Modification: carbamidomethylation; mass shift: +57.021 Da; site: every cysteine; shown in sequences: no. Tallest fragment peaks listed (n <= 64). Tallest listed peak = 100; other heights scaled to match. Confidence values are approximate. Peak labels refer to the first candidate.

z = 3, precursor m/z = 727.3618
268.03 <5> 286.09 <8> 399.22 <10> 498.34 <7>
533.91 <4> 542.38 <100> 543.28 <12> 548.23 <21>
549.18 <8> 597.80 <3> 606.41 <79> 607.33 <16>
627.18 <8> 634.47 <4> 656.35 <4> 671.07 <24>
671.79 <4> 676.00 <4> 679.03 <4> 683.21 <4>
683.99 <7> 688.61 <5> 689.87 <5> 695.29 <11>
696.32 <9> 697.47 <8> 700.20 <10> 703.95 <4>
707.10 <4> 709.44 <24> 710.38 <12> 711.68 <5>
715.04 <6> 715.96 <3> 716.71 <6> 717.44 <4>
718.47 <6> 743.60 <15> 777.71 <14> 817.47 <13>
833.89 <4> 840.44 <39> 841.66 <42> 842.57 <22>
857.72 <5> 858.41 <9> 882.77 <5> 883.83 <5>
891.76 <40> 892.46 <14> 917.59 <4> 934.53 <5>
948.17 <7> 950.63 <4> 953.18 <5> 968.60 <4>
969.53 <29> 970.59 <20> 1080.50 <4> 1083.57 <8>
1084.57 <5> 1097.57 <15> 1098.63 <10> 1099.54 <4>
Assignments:
y(4)+ 548.23
y(5)+ 695.29
y(6)+ 858.41
y(8)+ 1083.57
y(8)++ 542.38
y(9)++ 606.41
y(10)++ 671.07
y(12)++ 777.71
y(13)++ 841.66
y(14)++ 891.76
y(15)++ 948.17
b(3)+ 286.09
b(4)+ 399.22
b(5)+ 498.34
b(8)+ 840.44
b(9)+ 969.53
b(10)+ 1097.57
b(13)++ 743.60
b(10)-NH3+ 1080.50
y(4)+ isotope 549.18
b(9)+ isotope 970.59
y(8)+ isotope 1084.57
b(10)+ isotope 1098.63
Possible sequences:
- (+42.01)-ATALVENVEKPQYFPEM(+15.99)R (0.99)
PTMs: acetylation on the N-terminus and oxidation on M17; Intensity explained: 65%; Backbone bonds with an ion: 10 of 17; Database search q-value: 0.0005; Protein: Uncharacterized protein (KP509_13G068900, A0A8T2TGH0); Residues: 2-19; Protein's organism: Ceratopteris richardii; Neutral mass: 2179.064 Da

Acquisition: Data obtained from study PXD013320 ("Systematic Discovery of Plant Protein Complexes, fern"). Source species: Ceratopteris richardii. Experimental condition: run type: fraction series; material: frond extract; extract: native extract, size exclusion chromatography. The protease here was trypsin. Instrument of acquisition: Orbitrap Fusion. Expect fragment mass errors of up to 0.5 m/z.